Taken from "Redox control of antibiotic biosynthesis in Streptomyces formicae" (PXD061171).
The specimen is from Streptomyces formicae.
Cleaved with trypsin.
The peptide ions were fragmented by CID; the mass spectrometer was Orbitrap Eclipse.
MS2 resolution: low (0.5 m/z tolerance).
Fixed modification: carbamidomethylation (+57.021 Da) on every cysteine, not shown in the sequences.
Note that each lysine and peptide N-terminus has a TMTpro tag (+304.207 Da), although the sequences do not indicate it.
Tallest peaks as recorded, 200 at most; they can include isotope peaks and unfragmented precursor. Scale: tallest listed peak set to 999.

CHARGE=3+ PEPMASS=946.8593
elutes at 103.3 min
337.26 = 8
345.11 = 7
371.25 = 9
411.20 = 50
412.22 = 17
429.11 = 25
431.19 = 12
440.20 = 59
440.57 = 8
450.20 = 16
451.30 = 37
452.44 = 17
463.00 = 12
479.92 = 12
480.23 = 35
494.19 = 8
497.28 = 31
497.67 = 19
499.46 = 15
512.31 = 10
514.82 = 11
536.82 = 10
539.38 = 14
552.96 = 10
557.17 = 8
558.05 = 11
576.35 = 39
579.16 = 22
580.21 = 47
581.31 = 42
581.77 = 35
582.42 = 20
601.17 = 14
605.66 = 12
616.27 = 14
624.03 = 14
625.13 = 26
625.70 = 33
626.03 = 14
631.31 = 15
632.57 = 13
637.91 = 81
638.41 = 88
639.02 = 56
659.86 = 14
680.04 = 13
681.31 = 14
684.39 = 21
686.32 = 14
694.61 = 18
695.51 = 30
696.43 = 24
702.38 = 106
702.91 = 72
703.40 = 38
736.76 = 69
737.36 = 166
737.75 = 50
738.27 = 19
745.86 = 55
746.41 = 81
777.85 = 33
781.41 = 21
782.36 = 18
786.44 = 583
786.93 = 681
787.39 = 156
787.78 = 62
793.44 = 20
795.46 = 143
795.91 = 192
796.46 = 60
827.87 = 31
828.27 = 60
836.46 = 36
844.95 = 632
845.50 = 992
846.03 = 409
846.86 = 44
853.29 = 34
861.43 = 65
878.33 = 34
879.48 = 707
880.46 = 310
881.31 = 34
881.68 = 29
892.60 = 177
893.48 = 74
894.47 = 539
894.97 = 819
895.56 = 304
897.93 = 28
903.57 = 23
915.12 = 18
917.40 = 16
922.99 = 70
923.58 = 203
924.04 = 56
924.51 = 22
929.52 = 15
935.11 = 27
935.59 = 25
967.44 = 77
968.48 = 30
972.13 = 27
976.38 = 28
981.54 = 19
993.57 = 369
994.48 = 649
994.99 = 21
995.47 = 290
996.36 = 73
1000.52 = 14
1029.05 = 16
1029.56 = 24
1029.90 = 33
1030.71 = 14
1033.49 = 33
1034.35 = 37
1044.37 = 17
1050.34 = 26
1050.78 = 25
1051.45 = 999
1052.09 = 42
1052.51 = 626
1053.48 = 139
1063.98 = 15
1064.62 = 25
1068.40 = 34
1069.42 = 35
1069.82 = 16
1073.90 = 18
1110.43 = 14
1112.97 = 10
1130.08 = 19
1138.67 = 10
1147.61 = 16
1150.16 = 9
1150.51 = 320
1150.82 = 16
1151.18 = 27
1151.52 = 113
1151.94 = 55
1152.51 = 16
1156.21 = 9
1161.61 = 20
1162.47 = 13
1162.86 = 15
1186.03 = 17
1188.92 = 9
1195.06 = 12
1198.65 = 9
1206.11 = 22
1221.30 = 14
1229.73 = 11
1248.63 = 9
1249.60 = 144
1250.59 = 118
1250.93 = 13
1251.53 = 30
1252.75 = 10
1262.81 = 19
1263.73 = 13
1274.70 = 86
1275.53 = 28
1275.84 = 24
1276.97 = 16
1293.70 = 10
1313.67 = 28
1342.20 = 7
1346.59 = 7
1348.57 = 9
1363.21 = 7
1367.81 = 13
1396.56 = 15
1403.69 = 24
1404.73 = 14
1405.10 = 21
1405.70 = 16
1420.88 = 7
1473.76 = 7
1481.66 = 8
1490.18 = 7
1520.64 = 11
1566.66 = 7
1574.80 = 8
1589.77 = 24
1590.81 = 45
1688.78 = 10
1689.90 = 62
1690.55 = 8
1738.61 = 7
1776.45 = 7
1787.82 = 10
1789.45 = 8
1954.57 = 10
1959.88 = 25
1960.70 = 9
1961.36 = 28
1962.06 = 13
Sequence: FIEVVTPAIESVVVGDPSDEK
Assignment confidence: firm, 99%
PTMs: only the fixed ones | Formula: C116[13C]14H210N24[15N]4O41 | Mass error: +0.0 ppm | Cleavages seen: 14 of 20 | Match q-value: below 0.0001 | Protein: Aldehyde dehydrogenase in hypothetical Actinobacterial gene cluster (KY5_1407c, A0A291Q4K5) | Species: Streptomyces formicae | Precursor neutral mass: 2837.556 Da | Residues whose order the peaks leave open: F1-V4, P7-A8, P17-S18, D19-E20
Peak identities: 440.20: y5^2; 451.30: y1; 637.91: b9^2; 695.51: y3; 702.38: b10^2; 737.36: b11-H2O^2 or b11-NH3^2; 746.41: b11^2; 786.44: b12-H2O^2; 793.44: b4; 795.91: b12^2; 844.95: b13^2; 861.43: y5-H2O; 879.48: y5; 880.46: y5 13C; 892.60: b5; 893.48: b5 13C; 894.97: b14^2; 922.99: b15^2; 923.58: y15^2; 993.57: b6; 994.48: y6; 1033.49: y7-H2O; 1051.45: y7; 1150.51: y8; 1161.61: b8; 1162.47: b8 13C; 1249.60: y9; 1250.59: y9 13C; 1274.70: b9; 1275.53: b9 13C; 1403.69: b10; 1404.73: b10 13C